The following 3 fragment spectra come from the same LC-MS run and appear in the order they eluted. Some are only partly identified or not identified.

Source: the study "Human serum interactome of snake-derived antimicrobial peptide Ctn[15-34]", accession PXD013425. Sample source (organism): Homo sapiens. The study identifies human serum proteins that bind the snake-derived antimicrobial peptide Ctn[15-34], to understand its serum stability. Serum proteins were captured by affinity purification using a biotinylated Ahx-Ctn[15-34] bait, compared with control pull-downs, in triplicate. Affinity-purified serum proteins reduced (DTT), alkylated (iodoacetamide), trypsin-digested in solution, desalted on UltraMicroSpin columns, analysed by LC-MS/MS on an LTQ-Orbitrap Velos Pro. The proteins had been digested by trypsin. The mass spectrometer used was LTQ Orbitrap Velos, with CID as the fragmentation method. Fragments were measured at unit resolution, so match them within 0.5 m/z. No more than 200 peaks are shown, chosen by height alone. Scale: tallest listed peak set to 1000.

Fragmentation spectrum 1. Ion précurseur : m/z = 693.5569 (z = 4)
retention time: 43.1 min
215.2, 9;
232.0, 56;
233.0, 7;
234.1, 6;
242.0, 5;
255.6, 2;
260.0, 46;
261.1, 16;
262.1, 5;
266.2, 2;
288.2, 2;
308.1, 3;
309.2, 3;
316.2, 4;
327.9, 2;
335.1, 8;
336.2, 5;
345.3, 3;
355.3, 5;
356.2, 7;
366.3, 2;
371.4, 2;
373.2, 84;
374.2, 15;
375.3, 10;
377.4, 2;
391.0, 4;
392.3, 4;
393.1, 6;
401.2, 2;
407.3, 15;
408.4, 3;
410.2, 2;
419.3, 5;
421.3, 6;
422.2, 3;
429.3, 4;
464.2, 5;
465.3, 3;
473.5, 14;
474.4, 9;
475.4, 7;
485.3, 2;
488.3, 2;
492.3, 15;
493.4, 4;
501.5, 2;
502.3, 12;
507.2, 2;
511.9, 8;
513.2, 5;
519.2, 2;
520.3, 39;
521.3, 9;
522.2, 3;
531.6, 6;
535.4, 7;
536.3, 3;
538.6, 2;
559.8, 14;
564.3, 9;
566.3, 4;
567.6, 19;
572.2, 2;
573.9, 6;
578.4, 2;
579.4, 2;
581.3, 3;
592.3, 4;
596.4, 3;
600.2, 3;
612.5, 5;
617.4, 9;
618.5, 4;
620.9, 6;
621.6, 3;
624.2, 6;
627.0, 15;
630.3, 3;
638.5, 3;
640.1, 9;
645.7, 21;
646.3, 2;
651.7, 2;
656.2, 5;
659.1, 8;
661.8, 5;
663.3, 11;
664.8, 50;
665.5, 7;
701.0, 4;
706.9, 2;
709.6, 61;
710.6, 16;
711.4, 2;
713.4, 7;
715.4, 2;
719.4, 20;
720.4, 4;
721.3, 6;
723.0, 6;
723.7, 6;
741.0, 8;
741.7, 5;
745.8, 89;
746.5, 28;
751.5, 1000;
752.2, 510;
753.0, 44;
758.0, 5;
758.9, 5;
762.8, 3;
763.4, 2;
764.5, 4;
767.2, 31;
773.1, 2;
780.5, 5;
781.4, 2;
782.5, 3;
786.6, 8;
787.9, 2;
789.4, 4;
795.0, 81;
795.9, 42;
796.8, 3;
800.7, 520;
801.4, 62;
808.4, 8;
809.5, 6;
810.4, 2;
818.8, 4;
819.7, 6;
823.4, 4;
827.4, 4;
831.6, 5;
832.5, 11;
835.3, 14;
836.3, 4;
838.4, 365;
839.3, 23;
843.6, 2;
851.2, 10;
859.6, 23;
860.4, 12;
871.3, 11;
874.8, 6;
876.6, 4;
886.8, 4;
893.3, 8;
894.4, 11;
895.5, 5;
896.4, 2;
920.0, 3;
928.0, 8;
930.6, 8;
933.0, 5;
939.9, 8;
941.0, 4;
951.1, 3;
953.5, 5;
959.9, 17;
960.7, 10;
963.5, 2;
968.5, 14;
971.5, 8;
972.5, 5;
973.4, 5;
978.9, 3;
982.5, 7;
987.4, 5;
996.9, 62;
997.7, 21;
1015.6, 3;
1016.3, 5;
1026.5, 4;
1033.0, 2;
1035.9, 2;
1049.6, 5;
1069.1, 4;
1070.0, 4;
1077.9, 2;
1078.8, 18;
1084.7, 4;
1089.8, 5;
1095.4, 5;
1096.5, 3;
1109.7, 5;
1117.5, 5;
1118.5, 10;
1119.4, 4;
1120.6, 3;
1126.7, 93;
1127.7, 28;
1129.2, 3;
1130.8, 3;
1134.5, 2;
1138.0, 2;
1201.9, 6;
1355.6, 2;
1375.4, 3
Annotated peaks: 709.6 (y11^2+), 767.2 (y12^2+), 859.6 (y14^2+), 645.7 (y16^3+), 996.9 (y17^2+), 664.8 (y17^3+), 1126.7 (y19^2+), 751.5 (y19^3+), 800.7 (y20^3+), 838.4 (y21^3+), 260.0 (b2), 373.2 (b3), 520.3 (b4), 232.0 (a2), 745.8 (y19-H2O^3+ or y19-NH3^3+), 374.2 (b3 iso1), 521.3 (b4 iso1)
Peptide call: C[+57.0215]VLFPYGGC[+57.0215]QGN[+0.9840]GNKFYSEKEC[+57.0215]R
Estimated confidence: 70%
Could also be: C[+57.0215]VLFPYGGC[+57.0215]QGNGN[+0.9840]KFYSEKEC[+57.0215]R (prob. 20%); C[+57.0215]VLFPYGGC[+57.0215]Q[+0.9840]GNGNKFYSEKEC[+57.0215]R (prob. 5%)
Species: Homo sapiens

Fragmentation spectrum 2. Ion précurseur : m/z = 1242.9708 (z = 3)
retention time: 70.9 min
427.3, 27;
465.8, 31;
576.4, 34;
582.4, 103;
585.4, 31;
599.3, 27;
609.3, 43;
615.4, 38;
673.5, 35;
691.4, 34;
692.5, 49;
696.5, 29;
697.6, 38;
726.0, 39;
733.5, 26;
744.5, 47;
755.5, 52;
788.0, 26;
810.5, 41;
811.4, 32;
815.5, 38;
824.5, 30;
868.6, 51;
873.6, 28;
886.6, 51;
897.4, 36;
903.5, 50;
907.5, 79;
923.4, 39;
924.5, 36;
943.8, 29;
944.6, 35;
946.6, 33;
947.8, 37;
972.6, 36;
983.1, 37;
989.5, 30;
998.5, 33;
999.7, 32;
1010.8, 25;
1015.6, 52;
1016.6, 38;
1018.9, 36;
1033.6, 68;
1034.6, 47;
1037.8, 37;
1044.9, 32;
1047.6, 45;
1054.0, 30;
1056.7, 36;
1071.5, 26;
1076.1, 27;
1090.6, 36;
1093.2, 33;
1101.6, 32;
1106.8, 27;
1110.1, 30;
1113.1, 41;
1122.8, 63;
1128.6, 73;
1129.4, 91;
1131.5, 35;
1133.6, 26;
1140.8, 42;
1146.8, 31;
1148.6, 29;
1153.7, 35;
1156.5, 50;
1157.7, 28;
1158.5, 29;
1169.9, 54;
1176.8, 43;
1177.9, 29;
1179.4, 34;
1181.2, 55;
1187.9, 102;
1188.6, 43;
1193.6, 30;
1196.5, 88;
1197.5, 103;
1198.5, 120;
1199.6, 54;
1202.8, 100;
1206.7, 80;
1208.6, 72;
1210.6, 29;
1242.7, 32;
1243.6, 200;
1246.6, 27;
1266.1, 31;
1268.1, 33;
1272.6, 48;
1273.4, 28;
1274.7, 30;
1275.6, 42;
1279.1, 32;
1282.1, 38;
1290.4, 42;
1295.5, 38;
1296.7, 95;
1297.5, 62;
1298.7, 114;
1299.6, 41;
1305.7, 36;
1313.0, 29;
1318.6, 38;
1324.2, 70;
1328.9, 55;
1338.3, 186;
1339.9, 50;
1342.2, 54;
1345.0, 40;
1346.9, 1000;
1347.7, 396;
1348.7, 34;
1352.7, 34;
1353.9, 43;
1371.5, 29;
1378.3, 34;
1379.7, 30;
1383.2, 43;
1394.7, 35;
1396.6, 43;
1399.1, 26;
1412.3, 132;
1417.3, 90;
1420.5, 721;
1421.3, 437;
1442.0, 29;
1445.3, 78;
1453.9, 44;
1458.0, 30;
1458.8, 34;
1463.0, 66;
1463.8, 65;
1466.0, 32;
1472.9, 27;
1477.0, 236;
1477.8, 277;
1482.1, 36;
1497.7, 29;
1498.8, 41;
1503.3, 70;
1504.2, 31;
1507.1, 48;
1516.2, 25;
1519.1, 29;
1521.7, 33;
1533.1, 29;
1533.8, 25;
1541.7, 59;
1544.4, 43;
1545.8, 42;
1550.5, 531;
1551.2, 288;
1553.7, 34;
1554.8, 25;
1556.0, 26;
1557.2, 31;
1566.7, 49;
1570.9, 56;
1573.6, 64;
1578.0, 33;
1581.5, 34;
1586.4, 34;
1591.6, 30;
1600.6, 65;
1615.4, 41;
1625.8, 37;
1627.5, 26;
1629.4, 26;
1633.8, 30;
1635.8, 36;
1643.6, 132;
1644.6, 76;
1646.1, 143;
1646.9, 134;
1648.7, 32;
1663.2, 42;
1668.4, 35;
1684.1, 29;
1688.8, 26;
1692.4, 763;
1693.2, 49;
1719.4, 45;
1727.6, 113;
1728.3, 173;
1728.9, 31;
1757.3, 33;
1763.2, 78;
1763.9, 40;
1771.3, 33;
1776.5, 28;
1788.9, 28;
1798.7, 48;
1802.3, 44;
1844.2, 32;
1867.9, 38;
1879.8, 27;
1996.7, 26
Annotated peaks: 582.4 (y4), 1197.5 (y9), 1296.7 (y10), 1298.7 (y23^2+), 1346.9 (y24^2+), 1420.5 (y25^2+), 1477.0 (y26^2+), 1550.5 (y27^2+), 1643.6 (y29^2+), 1692.4 (y30^2+), 886.6 (b9), 1033.6 (b10), 1338.3 (y24-H2O^2+), 1206.7 (y21^2+ or b24-H2O^2+), 1727.6 (y31^2+ or b32^2+), 1034.6 (b10 iso1), 1297.5 (y10 iso1)
Peptide call: TVAAPSVFIFPPSDEQLKSGTASVVC[+57.0215]LLNN[+0.9840]FYPR selected as M+1
Estimated confidence: 60%
Could also be: TVAAPSVFIFPPSDEQLKSGTASVVC[+57.0215]LLN[+0.9840]N[+0.9840]FYPR (prob. 15%); TVAAPSVFIFPPSDEQ[+0.9840]LKSGTASVVC[+57.0215]LLNNFYPR selected as M+1 (prob. 10%)

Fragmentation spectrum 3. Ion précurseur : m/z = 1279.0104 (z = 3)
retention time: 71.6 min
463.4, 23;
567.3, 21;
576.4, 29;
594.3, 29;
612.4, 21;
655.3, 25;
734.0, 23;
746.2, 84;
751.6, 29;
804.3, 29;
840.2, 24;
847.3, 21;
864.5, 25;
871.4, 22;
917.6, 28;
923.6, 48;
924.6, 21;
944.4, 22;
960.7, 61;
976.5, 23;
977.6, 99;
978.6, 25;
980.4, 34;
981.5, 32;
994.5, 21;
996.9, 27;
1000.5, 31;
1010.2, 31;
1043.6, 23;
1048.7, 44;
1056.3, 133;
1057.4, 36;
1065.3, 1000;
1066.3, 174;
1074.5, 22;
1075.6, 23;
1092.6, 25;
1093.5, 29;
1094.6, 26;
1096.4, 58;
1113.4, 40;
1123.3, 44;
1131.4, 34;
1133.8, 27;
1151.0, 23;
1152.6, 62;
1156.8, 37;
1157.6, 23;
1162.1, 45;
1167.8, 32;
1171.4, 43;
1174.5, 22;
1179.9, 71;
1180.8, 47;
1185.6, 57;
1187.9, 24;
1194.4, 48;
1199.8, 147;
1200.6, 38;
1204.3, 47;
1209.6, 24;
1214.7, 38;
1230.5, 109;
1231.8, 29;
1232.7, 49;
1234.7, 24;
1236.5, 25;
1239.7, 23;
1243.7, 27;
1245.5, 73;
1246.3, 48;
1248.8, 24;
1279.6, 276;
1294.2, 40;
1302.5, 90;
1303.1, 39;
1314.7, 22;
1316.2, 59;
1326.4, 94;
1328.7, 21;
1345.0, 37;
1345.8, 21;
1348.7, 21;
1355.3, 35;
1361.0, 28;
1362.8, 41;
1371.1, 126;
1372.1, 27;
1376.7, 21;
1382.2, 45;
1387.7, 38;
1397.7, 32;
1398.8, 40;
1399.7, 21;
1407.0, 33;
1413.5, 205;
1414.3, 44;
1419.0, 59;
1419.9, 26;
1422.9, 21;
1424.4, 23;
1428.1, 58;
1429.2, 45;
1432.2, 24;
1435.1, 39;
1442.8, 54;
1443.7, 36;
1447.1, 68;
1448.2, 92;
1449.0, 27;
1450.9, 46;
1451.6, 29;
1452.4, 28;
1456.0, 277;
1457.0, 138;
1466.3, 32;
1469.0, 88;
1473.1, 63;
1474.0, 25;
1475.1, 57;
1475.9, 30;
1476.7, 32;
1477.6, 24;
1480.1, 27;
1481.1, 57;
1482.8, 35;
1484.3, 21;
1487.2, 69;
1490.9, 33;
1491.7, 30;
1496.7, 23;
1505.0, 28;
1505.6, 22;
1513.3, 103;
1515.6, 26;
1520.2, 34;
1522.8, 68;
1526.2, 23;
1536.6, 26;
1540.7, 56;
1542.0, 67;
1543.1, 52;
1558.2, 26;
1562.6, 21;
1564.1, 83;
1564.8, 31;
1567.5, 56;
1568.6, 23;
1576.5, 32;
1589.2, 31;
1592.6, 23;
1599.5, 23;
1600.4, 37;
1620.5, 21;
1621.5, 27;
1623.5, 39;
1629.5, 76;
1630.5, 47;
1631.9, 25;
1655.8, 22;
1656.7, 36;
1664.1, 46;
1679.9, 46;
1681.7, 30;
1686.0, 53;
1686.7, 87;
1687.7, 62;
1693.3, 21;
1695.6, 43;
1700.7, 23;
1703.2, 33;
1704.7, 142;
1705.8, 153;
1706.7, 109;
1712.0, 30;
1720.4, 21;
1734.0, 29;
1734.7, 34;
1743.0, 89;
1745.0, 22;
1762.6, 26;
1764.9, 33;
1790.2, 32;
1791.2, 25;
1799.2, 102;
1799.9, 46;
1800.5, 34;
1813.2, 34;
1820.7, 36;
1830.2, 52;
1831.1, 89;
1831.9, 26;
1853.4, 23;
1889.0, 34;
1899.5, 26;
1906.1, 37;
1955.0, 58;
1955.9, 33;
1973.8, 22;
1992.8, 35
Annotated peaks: 977.6 (y8), 746.2 (y12^2+), 1065.3 (y18^2+), 1302.5 (y23^2+), 1456.0 (y26^2+), 1513.3 (y27^2+), 1564.1 (y28^2+), 1799.2 (y32^2+), 1199.8 (y32^3+), 576.4 (b5), 980.4 (b9), 1093.5 (b10), 1230.5 (b11), 1704.7 (b16), 1686.7 (b16-H2O), 1056.3 (y18-H2O^2+ or y18-NH3^2+), 1371.1 (b25^2+ or y24^2+), 978.6 (y8 iso1), 1705.8 (b16 iso1)
Peptide call: HVIILMTDGLHNMGGDPITVIDEIRDLLYIGKDR selected as M+2
Estimated confidence: 85%
Could also be: HVIILMTDGLHN[+0.9840]MGGDPITVIDEIRDLLYIGKDR selected as M+1 (prob. 10%)
PTMs: none; Bond coverage: 11 of 33; Species: Homo sapiens